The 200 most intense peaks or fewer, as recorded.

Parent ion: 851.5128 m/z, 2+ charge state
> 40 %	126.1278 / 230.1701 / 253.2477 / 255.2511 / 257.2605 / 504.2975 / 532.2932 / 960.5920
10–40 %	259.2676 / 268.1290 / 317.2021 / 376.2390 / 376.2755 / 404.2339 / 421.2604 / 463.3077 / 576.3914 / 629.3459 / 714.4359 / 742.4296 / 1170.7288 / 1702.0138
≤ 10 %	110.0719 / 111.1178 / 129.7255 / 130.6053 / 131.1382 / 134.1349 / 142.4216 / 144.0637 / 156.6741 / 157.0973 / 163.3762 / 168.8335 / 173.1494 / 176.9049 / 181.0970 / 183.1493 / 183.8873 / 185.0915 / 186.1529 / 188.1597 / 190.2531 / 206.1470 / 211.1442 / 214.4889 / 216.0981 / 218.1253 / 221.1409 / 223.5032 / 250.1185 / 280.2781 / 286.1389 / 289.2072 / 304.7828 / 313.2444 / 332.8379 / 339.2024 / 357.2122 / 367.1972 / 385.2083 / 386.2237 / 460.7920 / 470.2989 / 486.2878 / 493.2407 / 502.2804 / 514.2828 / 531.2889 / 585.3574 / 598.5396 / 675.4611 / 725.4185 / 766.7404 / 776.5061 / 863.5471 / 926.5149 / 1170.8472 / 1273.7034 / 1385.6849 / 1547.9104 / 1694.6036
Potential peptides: {"[TMT6plex]-SSQPLPSTVLSK[TMT6plex]": "99%"}
Chemical formula: C70[13C]8H134N16[15N]2O23; Calculated mass: 1701.0078 Da; Matched intensity: 63%; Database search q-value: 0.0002; Precursor neutral mass: 1701.011 Da; Residues the ladder does not order: none
Identified fragments: reporter ion 126.1278, reporter ion 131.1382, int. PS-CO 157.0973, int. PL-CO 183.1493, int. PS 185.0915, int. PL 211.1442, int. SQ 216.0981, whole tag 230.1701, int. PST-H2O 268.1290, int. PST 286.1389, a1 289.2072, b1 317.2021, int. QPL 339.2024, a2 376.2390, y1 376.2755, int. PSTV 385.2083, b2-H2O 386.2237, b2 404.2339, y2 463.3077, a3 504.2975, b3-H2O 514.2828, b3 532.2932, y3 576.3914, b4 629.3459, y4 675.4611, a5 714.4359, b5 742.4296, y5 776.5061, y6 863.5471, b7 926.5149, y7 960.5920, y9 1170.7288, precursor 1702.0138

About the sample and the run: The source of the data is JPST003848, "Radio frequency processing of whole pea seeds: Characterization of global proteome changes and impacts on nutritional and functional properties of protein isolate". This sample is of Lathyrus oleraceus subsp. oleraceus origin. Conditions of this sample: material: seed protein isolate. Protein cleavage by trypsin. Instrument of acquisition: Q Exactive.